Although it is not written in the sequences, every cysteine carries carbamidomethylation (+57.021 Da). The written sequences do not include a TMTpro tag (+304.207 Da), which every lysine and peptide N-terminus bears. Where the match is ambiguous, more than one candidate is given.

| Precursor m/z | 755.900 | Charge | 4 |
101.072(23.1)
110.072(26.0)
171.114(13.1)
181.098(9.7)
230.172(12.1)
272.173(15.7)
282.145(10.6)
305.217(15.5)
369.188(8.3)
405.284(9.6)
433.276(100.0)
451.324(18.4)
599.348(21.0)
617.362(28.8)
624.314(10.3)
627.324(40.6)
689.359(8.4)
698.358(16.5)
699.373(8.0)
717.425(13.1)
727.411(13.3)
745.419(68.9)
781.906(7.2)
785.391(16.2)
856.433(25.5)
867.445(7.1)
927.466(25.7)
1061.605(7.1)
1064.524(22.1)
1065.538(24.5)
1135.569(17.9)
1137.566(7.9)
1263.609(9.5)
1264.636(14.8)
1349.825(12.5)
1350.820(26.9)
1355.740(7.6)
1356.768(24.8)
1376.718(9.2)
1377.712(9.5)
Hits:
* QPSQPTTSQSLGQLQAHAASAPGSNPR [good]
Mods: only the fixed ones | Formula: C120[13C]7H207N39[15N]2O44 | Explained intensity: 72% | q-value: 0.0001 | Neutral mass: 3019.571 Da | Residues the ladder does not order: P2-S3, P5-Q13, P22-N25, P26-R27
Peak labels:
272.173: y2
627.324: y6
698.358: y7
785.391: y8
856.433: y9
927.466: y10
1064.524: y11
1135.569: y12
1263.609: y13
1376.718: y14
433.276: b1
617.362: b3
745.419: b4
369.188: y3-NH3
599.348: b3-H2O
727.411: b4-H2O
405.284: a1
717.425: a4
171.114: internal LG
101.072: immonium Q
110.072: immonium H
305.217: tag ion
1377.712: y14 isotope

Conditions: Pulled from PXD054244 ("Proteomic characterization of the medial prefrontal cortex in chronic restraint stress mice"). The origin of the sample is Mus musculus. Experimental condition: material: medial prefrontal cortex. Proteins were proteolysed with trypsin. Measured on Orbitrap Fusion Lumos.